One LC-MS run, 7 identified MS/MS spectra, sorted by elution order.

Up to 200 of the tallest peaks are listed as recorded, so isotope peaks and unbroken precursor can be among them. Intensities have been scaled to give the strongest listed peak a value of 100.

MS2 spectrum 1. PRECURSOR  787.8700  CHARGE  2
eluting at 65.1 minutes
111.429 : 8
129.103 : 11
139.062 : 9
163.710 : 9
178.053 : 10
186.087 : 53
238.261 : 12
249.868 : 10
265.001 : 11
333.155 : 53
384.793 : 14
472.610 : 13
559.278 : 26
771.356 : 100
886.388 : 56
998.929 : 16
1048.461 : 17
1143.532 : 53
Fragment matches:
  559.278 y5
  771.356 y7
  886.388 y8
  1143.532 y11
  186.087 b2
  333.155 b3
Call: GQFVGTVDPDSPAER (prob. 90%)
Precursor error: -7.5 ppm

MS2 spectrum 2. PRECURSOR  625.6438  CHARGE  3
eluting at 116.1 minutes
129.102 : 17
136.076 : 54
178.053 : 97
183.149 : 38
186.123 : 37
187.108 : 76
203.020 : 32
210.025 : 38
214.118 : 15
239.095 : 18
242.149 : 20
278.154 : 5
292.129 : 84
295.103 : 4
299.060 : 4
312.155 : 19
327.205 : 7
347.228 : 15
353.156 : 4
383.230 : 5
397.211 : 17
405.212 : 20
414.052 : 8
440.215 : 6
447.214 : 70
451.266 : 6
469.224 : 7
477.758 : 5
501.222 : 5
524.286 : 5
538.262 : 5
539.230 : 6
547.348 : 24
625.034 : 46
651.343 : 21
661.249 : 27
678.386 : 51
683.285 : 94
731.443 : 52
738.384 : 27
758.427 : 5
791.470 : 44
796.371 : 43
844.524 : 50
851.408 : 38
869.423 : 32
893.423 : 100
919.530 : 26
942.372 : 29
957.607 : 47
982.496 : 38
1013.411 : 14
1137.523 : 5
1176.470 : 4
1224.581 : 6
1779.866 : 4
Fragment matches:
  278.154 y2
  539.230 y4
  683.285 y6
  796.371 y7
  893.423 y8
  447.214 y8^2
  1224.581 y11
  651.343 b6
  738.384 b7
  869.423 b8
  982.496 b9
  129.102 y1-18
  397.211 b4-18
  851.408 b8-18
  187.108 a2
  469.224 int(HSMI)
Call: DVSLVHSMIPLGSC[Carbamidomethyl]TMK (prob. 99%)
Precursor error: -0.2 ppm

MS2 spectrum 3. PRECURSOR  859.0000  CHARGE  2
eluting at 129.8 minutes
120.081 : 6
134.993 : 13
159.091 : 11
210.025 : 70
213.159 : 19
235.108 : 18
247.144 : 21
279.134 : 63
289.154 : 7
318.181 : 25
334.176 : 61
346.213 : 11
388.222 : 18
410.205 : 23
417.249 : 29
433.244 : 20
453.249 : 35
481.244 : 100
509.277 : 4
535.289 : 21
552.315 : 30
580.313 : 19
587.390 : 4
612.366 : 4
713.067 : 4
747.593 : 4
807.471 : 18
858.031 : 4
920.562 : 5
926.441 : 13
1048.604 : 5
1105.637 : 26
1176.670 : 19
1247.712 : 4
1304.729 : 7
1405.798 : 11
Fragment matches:
  587.390 y5
  807.471 y7
  920.562 y8
  1048.604 y9
  1105.637 y10
  1176.670 y11
  1247.712 y12
  1304.729 y13
  1405.798 y14
  213.159 b2
  612.366 b7
Call: VLVTGAAGQIGYSIVIR (prob. 99%)
Precursor error: -4.6 ppm

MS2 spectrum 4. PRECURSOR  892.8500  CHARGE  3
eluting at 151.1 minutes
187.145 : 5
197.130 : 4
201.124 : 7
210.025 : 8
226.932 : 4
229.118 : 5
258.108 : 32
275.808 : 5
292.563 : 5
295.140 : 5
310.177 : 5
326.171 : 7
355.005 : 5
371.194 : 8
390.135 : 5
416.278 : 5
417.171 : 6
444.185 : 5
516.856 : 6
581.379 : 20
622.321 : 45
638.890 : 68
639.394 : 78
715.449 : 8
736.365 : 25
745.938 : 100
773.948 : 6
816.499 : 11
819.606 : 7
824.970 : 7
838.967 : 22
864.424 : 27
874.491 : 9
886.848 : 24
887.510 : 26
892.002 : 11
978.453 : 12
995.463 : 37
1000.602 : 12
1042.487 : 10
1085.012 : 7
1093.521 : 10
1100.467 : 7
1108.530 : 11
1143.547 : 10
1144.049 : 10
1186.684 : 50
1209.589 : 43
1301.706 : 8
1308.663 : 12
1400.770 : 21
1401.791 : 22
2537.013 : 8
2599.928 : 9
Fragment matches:
  715.449 y6
  816.499 y7
  1000.602 y9
  1186.684 y11
  1301.706 y12
  1400.770 y13
  516.856 b9^2
  581.379 b10^2
  638.890 b11^2
  745.938 b13^2
  838.967 b15^2
  874.491 b16^2
  416.278 b7-17^2
  886.848 prec-18^3
  258.108 int(GEA)
  371.194 int(GEAL)
  639.394 b11^2 M+1
Call: LRRPLVIIAEDVDGEALTTLVLNR (prob. 90%)
Precursor error: -2.0 ppm

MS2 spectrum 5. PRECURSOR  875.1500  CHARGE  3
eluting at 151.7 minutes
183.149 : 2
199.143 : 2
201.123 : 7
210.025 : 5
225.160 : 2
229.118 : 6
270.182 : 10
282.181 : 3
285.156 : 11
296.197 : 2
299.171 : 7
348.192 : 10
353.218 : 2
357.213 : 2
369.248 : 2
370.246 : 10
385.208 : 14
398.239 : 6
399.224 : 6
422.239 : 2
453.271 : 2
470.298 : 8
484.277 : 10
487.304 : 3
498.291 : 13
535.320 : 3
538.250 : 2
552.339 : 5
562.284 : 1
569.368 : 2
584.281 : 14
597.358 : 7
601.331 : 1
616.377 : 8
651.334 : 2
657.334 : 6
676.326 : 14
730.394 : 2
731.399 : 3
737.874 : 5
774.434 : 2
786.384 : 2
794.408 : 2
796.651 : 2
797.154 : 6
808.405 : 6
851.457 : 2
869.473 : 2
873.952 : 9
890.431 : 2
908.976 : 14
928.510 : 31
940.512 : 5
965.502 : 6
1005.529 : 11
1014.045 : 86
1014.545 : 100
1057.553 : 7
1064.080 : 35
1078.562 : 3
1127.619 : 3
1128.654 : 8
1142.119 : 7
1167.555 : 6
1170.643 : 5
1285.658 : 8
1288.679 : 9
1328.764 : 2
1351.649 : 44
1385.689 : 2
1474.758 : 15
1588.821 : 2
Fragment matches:
  616.377 y5
  731.399 y6
  1288.679 y12
  1474.758 y14
  737.874 y14^2
  794.408 y15^2
  908.976 y18^2
  965.502 y19^2
  1014.045 y20^2
  229.118 b2
  399.224 b4
  498.291 b5
  597.358 b6
  1005.529 y20-17^2
  201.123 a2
  470.298 a5
  569.368 a6
  869.473 prec-17^3
  270.182 int(LGV)
  282.181 int(PLA)
  296.197 int(VVP)
  299.171 int(QGL)
  353.218 int(GVVP)
  357.213 int(LDK)
  369.248 int(LGVV)
  385.208 int(DLGV)
  1014.545 y20^2 M+1
Call: LDLGVVPLAGTIGEGTTQGLDKLAER (prob. 90%)
Precursor error: +2.0 ppm

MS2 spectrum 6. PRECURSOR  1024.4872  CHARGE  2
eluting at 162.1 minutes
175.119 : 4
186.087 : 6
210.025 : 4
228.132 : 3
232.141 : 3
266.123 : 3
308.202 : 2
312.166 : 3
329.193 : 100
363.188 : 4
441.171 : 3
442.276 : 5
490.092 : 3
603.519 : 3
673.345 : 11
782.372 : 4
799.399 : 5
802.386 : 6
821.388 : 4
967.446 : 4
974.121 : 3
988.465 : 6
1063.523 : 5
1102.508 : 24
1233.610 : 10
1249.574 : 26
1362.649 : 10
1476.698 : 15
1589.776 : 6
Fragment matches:
  175.119 y1
  232.141 y2
  329.193 y3
  442.276 y4
  673.345 y6
  802.386 y7
  988.465 y8
  1102.508 y9
  1249.574 y10
  1362.649 y11
  1476.698 y12
  1589.776 y13
  186.087 b2
  799.399 b8
  312.166 y3-17
  441.171 b5-18
  782.372 b8-17
  228.132 int(LN)
Call: NADGTLNLFNWEC[Carbamidomethyl]AIPGR (prob. 99%)
Precursor error: +0.8 ppm

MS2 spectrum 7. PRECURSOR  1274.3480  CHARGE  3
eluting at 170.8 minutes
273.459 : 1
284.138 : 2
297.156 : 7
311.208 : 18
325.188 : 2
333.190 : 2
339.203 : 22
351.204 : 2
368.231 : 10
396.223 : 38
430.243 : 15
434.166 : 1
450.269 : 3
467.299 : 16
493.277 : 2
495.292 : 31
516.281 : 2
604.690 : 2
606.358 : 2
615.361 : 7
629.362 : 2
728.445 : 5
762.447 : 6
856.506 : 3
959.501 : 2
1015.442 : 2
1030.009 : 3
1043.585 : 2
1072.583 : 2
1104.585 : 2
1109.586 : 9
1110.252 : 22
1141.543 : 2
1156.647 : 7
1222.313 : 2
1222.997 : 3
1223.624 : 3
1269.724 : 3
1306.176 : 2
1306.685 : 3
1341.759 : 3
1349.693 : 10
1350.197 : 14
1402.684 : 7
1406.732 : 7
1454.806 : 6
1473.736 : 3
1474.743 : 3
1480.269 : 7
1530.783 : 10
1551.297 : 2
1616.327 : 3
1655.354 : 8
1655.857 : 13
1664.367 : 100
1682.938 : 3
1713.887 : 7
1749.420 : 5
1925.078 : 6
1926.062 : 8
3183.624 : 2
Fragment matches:
  333.190 y2
  430.243 y3
  615.361 y5
  728.445 y6
  856.506 y7
  1156.647 y10
  1269.724 y11
  1454.806 y13
  1925.078 y18
  1306.176 y25^2
  1349.693 y26^2
  1222.313 y36^3
  325.188 b4
  396.223 b5
  495.292 b6
  762.447 b9
  1655.354 y32-17^2
  368.231 a5
  467.299 a6
  339.203 int(VPAA)
  493.277 int(PAAVPG)
  516.281 int(PGITF)
  629.362 int(PGITFL)
  1306.685 y25^2 M+1
  1350.197 y26^2 M+1
  1655.857 y32-17^2 M+1
Call: GVPAAVPGITFLSGGQSELDATANLNAINSVQLGKPWK (prob. 90%)
Precursor error: +1.6 ppm

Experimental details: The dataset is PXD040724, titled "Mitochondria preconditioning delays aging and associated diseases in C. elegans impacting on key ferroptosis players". Origin (species): Caenorhabditis elegans. Recorded for this sample: material: whole worms; extract: tryptic digest of worm lysate. Enzyme used for proteolysis: trypsin. The instrument in this experiment was Q Exactive.